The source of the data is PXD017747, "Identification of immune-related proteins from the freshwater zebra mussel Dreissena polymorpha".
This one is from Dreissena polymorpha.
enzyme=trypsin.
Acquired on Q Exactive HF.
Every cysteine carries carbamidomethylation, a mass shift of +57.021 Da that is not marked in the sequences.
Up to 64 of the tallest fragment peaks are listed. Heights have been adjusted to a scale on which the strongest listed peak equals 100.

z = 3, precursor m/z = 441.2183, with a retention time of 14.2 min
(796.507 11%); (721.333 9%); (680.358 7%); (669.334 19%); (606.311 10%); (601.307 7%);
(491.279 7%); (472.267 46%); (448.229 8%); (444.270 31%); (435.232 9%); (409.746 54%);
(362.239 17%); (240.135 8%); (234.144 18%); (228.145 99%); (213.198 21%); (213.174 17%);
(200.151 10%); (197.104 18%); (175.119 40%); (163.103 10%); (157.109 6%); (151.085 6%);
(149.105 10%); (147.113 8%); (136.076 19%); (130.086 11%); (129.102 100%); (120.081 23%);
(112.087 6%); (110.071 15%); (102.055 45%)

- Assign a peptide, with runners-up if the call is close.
  RAPFEDDEKSK (confident, 99%)

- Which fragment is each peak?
  - 102.055: imm E
- 112.087: imm R-NH3
- 120.081: imm F
- 129.102: y1-H2O
- 130.086: y1-NH3
- 147.113: y1
- 163.103: b3(2+)
- 200.151: a2
- 228.145: b2
- 234.144: y2
- 362.239: y3
- 444.270: a4
- 472.267: b4
- 491.279: y4
- 601.307: b5
- 606.311: y5
- 721.333: y6

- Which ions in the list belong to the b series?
  b2, b3, b4 and b5.